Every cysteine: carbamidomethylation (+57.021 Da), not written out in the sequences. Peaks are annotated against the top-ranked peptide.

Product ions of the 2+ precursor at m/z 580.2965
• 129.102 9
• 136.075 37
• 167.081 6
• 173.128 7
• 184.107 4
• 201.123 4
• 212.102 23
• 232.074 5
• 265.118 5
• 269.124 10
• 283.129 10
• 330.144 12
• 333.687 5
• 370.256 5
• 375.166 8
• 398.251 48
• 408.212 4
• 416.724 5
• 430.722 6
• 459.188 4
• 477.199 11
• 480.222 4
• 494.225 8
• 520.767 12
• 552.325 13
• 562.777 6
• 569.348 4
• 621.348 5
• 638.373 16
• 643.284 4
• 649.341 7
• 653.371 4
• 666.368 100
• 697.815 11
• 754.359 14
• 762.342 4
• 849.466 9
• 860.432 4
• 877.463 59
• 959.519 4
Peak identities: 283.129 (y2); 494.225 (y4); 762.342 (y7); 398.251 (b3); 552.325 (b5); 666.368 (b6); 333.687 (b6++); 877.463 (b8); 520.767 (b9++); 265.118 (y2-H2O); 477.199 (y4-NH3); 649.341 (b6-NH3); 860.432 (b8-NH3); 430.722 (b8-NH3++); 370.256 (a3); 638.373 (a6); 849.466 (a8); 184.107 (int NP-CO); 212.102 (int NP); 269.124 (int PGN); 375.166 (int PNY); 480.222 (int PGNPN); 643.284 (int PGNPNY); 136.075 (Imm-Y)
Suggested sequence: RIQPGNPNYT (99%)
Modified residues: none
Chemical formula: C50H78N16O16
Error: +0.2 ppm
Share of listed intensity explained: 80%
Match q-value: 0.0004
Taxon: Homo sapiens
Termini: one end was not made by the enzyme
Residues whose order the peaks leave open: R1-Q3, P4-G5, P7-N8

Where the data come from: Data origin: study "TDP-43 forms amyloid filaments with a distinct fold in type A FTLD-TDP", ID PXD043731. Sample: Homo sapiens. The study determines cryo-EM structures of assembled TDP-43 filaments from prefrontal cortex of individuals with type A FTLD-TDP. Mass spectrometry of the sarkosyl-insoluble, pronase-treated filament fraction was used to identify post-translational modifications of assembled TDP-43. The two runs are STAGE-tip fractions of chymotryptic digests; there is no control group. Enzyme used for proteolysis: chymotrypsin. MS instrument: Orbitrap Eclipse | fragmentation: HCD.